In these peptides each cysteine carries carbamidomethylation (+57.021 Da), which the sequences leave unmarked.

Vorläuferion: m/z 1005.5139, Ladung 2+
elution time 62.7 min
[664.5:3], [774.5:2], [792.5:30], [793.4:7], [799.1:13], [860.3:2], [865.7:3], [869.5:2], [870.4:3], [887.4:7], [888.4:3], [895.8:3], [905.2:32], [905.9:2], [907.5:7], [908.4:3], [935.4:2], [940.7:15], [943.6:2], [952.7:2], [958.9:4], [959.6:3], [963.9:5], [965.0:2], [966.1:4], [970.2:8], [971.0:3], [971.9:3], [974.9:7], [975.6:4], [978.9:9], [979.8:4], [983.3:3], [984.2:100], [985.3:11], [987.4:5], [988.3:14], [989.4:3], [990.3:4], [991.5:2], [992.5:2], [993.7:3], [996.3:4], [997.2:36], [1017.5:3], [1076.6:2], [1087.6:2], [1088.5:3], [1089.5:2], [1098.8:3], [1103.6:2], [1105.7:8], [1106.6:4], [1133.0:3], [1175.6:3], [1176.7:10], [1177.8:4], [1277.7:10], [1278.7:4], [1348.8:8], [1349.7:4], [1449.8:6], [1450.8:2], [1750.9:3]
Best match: (+43.01)-SAPDFTATAVVDGAFKEIK
Match confidence: 80%
Peaks accounted for: 664.5 [y5], 774.5 [y7-H2O], 792.5 [y7], 793.4 [y7 isotope], 799.1 [y15++], 887.4 [b9-H2O], 888.4 [b9-H2O isotope], 905.2 [y17++], 907.5 [y8], 908.4 [y8 isotope], 940.7 [y18++], 1087.6 [y10-H2O], 1088.5 [y10-NH3], 1089.5 [y10-NH3 isotope], 1103.6 [b11], 1105.7 [y10], 1106.6 [y10 isotope], 1176.7 [y11], 1177.8 [y11 isotope], 1277.7 [y12], 1278.7 [y12 isotope], 1348.8 [y13], 1349.7 [y13 isotope], 1449.8 [y14], 1450.8 [y14 isotope], 1750.9 [b17]

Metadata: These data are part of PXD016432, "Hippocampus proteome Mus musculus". Sample from Mus musculus. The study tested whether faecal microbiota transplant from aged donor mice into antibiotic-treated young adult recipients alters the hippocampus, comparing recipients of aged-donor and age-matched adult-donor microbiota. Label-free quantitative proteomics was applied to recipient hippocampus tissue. Digestion was done with trypsin. Peptides were fragmented with CID and the spectra were recorded on Orbitrap Fusion ETD. Fragment tolerance: 0.5 m/z.